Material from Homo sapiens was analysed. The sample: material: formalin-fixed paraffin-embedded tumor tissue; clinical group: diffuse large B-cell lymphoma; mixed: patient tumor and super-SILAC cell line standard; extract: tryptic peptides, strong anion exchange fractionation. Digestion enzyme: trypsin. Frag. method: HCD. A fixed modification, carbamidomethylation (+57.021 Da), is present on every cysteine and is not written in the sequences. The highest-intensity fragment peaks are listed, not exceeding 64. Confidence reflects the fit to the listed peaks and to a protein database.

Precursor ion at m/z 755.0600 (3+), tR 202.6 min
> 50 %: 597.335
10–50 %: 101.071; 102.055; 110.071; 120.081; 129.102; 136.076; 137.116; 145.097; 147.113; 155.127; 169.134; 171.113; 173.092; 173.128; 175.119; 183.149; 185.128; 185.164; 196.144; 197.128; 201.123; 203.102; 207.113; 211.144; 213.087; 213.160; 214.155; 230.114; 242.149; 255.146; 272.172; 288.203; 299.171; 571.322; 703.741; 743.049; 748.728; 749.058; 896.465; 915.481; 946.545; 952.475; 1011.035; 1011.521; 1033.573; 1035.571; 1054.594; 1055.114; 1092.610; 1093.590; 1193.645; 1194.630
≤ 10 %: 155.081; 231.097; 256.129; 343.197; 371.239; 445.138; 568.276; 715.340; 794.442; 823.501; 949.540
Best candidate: QLTQ(deam)NFLSHTGPDLIPEVPR [tentative]; QLTQNFLSHTGPDLIPEVPR selected as M+1 [speculative]; QLTQN(deam)FLSHTGPDLIPEVPR [speculative]
Organism: Homo sapiens
Assignments under the best match:
101.07 a_1
102.06 imm(E)
110.07 imm(H)
120.08 imm(F)
155.08 internal GP
169.13 internal VP-28
173.13 internal LS-28
175.12 y_1
183.15 internal IP-28
197.13 internal VP
201.12 internal LS
203.10 internal TQ(deam)-28
211.14 internal IP
213.09 internal PD
214.16 a_2
231.10 internal TQ(deam)
242.15 b_2
255.15 y_2-17
256.13 internal TGP
272.17 y_2
299.17 y_5^2+
343.20 b_3
371.24 y_3
568.28 b_5-18
597.34 y_5
715.34 b_6-18
749.06 prec-18^3+
823.50 y_7
896.47 y_16^2+
952.48 y_17-17^2+
1011.52 y_18^2+
1035.57 y_9
1092.61 y_10
1193.65 y_11